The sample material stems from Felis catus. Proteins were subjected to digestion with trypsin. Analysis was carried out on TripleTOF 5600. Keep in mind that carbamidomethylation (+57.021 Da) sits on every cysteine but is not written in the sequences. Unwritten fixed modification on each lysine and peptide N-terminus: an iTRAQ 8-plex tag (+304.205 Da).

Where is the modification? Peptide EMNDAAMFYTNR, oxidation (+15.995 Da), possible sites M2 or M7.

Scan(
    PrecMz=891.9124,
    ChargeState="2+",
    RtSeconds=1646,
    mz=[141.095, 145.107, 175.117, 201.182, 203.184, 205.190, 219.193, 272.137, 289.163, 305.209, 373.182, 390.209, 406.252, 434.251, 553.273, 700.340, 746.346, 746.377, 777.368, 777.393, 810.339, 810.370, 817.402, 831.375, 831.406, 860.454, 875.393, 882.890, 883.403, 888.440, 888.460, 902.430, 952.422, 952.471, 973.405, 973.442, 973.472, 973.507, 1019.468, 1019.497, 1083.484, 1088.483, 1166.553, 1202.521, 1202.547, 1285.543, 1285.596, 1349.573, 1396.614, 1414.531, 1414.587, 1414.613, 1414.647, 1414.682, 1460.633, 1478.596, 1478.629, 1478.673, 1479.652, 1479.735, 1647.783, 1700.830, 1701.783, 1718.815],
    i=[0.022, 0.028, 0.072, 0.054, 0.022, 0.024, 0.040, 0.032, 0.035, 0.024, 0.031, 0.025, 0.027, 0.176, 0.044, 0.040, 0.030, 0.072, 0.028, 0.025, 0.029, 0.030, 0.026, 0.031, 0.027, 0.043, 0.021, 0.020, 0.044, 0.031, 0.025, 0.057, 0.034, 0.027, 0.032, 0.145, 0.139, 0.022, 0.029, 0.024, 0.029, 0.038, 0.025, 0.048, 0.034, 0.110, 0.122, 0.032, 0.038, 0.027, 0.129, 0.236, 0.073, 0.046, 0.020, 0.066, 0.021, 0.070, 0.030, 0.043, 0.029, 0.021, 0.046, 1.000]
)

Answer: M2 (EM[Oxidation]NDAAMFYTNR). Fits M2, not M7: y7 at 902.430, y8 at 973.442 and y10 at 1202.521.

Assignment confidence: 99%
Peak identities: 175.12 y1, 289.16 y2, 390.21 y3, 553.27 y4, 700.34 y5, 831.38 y6, 902.43 y7, 973.44 y8, 1088.48 y9, 1202.52 y10, 1349.57 y11, 434.25 b1, 810.37 b4, 952.42 b6, 1083.48 b7, 272.14 y2-NH3, 373.18 y3-NH3, 817.40 b5-CH4SO, 888.44 b6-CH4SO, 406.25 a1, 882.89 precursor-H2O^2, 883.40 precursor-NH3^2